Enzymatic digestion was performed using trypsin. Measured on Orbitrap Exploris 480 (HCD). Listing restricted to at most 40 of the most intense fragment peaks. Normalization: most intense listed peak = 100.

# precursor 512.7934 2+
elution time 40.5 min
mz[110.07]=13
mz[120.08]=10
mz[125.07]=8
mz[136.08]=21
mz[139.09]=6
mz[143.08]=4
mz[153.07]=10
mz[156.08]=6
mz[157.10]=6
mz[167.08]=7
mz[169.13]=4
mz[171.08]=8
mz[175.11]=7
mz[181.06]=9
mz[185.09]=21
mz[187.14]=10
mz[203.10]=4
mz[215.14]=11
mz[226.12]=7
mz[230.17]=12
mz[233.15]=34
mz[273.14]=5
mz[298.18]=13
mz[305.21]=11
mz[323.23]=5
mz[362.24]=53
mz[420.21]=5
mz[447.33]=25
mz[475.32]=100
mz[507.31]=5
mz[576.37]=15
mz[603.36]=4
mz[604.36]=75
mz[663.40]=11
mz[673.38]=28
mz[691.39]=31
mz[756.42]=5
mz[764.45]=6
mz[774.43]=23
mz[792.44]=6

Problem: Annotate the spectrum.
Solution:
mz,ion
233.15,y2 +TL
362.24,b1 +[TMTpro]-G
475.32,b2 +L
604.36,b3 +E
691.39,b4 +S
792.44,b5 +T
215.14,y2-H2O
673.38,b4-H2O
774.43,b5-H2O
447.33,a2
576.37,a3
663.40,a4
764.45,a5
175.11,int. TT-CO
185.09,int. TT-H2O
203.10,int. TT
305.21,intact tag

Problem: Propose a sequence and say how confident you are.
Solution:
  [TMTpro]-GLESTTL - 95%

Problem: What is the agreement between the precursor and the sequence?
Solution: Theoretical m/z = 512.7959, thus error = -4.9 ppm.

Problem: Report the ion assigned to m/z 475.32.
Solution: The identity of the m/z 475.32 peak is b2: the first 2 residues (GL), charge 1+.

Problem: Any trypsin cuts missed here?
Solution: Missed cleavages: none.

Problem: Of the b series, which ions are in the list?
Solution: b1, b2, b3, b4 and b5.